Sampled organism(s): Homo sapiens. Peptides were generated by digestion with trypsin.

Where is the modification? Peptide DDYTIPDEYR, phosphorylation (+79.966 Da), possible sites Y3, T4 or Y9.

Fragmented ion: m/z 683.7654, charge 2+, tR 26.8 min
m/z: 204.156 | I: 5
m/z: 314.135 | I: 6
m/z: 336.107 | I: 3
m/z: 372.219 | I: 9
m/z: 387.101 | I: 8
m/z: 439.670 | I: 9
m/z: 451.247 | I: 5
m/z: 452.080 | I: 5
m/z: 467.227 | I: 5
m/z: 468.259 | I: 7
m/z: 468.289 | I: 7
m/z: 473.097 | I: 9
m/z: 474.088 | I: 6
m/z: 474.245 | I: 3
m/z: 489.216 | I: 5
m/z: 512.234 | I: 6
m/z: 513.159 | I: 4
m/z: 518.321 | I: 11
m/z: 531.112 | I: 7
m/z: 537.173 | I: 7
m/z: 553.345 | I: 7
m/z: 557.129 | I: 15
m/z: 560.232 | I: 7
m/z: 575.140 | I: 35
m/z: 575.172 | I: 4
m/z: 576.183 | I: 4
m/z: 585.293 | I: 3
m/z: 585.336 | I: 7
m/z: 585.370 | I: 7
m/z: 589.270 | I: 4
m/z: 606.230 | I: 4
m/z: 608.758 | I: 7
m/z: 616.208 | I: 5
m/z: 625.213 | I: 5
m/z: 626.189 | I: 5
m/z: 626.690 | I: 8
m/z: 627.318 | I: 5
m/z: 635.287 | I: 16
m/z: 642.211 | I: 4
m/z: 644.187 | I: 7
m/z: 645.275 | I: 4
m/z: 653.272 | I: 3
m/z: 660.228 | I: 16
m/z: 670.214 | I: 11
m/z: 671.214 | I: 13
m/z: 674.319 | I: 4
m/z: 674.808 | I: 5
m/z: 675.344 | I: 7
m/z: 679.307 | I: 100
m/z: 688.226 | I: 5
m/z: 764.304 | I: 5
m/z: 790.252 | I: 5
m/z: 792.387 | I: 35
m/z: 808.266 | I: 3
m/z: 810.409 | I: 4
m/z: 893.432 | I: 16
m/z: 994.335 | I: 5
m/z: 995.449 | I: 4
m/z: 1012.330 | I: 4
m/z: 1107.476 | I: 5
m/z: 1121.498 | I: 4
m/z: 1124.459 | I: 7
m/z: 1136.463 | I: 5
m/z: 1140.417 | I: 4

Putting the modification on Y3 matches b3 at 474.088 and y7 at 893.432; putting it on T4 does not. What is seen for b4 at 575.140, y5 at 679.307 and y6 at 792.387 fits Y3 and does not fit Y9. The modification is located at Y3, i.e. DDY(ph)TIPDEYR.

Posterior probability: 99%
Fragment matches:
y3 +EYR: 467.227
y5 +PD: 679.307
y6 +I: 792.387
y7 +T: 893.432
y8 +Y(ph): 1136.463
b3 +DDY(ph): 474.088
b4 +T: 575.140
b5 +I: 688.226
y8-NH3 2+: 560.232
b4-H2O: 557.129
b5-H2O: 670.214
a5: 660.228